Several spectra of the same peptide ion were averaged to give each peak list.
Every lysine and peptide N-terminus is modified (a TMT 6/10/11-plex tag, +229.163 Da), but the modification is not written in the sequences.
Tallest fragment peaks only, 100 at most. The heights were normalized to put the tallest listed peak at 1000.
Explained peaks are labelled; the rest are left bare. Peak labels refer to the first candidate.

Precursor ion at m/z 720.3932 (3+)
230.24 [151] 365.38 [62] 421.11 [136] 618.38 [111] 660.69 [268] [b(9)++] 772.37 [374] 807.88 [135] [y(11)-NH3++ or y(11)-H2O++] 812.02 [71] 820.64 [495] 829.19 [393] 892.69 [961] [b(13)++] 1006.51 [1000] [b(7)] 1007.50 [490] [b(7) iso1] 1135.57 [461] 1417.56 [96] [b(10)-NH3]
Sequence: NIASDFEQWNHLVK (weak)

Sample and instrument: Taxonomy: Zea mays. The experiment used CID for fragmentation. The fragment scans are low resolution (about ±0.5 m/z).